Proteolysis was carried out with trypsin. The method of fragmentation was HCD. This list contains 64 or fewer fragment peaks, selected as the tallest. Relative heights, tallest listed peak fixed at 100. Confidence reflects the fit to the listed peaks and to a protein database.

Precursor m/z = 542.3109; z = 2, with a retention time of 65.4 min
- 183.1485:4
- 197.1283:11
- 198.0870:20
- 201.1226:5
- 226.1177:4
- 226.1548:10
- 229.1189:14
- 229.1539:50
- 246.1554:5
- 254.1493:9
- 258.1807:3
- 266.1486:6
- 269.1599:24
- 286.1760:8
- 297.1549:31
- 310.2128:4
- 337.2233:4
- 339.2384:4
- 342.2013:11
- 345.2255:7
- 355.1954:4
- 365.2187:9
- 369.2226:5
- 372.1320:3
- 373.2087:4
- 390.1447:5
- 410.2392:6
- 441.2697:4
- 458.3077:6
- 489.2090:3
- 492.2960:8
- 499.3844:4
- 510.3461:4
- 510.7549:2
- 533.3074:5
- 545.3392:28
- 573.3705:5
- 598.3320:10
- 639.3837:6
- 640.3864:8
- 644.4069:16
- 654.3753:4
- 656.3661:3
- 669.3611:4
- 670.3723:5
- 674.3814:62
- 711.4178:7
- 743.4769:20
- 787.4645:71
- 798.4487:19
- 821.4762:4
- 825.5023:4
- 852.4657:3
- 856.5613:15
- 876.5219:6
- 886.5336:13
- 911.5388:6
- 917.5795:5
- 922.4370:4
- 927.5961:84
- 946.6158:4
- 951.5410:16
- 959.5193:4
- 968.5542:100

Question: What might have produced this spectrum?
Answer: (carb)-GPVLESIVAR
Probability correct: 99%

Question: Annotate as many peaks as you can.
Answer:
- 198.0870: b2
- 246.1554: y2
- 269.1599: a3
- 297.1549: b3
- 310.2128: internal-PVL
- 342.2013: internal-VLE
- 345.2255: y3
- 410.2392: b4
- 458.3077: y4
- 492.2960: y9(2+)
- 533.3074: p-18(2+)
- 545.3392: y5
- 656.3661: y6-18
- 674.3814: y6
- 787.4645: y7
- 886.5336: y8

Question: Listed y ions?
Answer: y2, y3, y4, y5, y6, y7, y8 and y9.

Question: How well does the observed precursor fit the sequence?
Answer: Calc. m/z 542.3115, error -1.1 ppm.

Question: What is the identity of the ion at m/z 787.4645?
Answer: The peak at m/z 787.4645 is assigned to y7, which represents the last 7 residues (LESIVAR), charge 1+.

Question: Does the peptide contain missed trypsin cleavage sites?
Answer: No, none.